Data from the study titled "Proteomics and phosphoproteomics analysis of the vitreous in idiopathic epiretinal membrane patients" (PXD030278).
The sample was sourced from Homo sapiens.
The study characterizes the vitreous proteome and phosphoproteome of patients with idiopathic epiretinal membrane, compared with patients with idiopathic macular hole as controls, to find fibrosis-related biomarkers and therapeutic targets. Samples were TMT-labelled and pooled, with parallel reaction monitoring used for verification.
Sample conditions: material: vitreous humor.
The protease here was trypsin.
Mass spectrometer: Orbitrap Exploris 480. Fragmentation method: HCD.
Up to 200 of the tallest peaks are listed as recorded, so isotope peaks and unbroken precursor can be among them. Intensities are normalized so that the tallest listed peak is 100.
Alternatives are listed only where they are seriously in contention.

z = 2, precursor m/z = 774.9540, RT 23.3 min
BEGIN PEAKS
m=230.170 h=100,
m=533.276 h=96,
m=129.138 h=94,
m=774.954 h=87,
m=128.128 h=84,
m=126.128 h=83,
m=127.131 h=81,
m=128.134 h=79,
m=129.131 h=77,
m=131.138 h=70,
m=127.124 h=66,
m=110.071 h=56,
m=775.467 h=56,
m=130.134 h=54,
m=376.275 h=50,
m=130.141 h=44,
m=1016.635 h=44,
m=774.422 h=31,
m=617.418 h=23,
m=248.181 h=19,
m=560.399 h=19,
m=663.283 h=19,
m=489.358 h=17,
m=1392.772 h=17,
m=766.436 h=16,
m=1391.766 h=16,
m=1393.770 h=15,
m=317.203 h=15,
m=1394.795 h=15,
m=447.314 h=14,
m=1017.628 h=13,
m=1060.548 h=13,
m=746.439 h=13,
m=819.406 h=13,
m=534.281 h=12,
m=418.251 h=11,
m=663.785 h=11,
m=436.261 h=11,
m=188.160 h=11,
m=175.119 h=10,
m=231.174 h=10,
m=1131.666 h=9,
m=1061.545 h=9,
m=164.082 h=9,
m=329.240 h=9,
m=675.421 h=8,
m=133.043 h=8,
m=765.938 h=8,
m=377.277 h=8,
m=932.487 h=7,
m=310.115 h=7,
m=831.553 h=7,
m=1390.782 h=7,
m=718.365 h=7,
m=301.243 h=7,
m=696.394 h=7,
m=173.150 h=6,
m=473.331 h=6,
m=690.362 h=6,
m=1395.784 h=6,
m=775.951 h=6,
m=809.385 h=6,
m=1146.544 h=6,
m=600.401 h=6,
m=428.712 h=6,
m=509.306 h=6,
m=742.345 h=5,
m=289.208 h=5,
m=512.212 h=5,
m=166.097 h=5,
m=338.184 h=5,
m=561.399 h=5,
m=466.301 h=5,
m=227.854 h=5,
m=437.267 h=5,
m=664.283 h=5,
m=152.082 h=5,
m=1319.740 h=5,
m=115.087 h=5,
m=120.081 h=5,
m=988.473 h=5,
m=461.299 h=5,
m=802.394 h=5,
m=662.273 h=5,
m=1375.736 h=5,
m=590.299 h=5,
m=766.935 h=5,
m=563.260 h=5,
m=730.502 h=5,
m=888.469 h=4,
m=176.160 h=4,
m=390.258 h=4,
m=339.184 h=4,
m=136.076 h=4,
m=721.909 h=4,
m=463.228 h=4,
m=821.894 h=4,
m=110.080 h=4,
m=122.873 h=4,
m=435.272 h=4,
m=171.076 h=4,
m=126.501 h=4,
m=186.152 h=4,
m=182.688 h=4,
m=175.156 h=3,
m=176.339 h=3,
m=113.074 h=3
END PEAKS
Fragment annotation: 376.275 = y1 +K[TMT6plex]; 489.358 = y2 +L; 617.418 = y3 +Q; 730.502 = y4 +I; 831.553 = y5 +T; 1016.635 = y7 +GQ; 1131.666 = y8 +N[Deamidated]; 317.203 = b1 +[TMT6plex]-S; 418.251 = b2 +T; 533.276 = b3 +N[Deamidated]; 590.299 = b4 +G; 718.365 = b5 +Q; 819.406 = b6 +T; 932.487 = b7 +I; 1060.548 = b8 +Q; 600.401 = y3-NH3; 289.208 = a1; 390.258 = a2; 690.362 = a5; 765.938 = precursor-H2O(2+); 766.436 = precursor-NH3(2+); 774.954 = precursor(2+); 230.170 = intact tag; 126.128 = reporter; 127.124 = reporter; 127.131 = reporter; 128.128 = reporter; 128.134 = reporter; 129.131 = reporter; 129.138 = reporter; 130.134 = reporter; 130.141 = reporter; 131.138 = reporter; 231.174 = intact tag isotope; 377.277 = y1 isotope; 534.281 = b3 isotope; 766.935 = precursor-NH3(2+) isotope; 1061.545 = b8 isotope
Assignment: [TMT6plex]-STN[Deamidated]GQTIQLK[TMT6plex] - 0.99
Molecular formula: C61[13C]8H119N15[15N]2O22; Monoisotopic mass: 1547.8925 Da; Precursor error: +0.6 ppm; Share of listed intensity explained: 68%; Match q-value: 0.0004; Source protein: Osteomodulin (OMD, Q99983); Order not shown by the fragments: none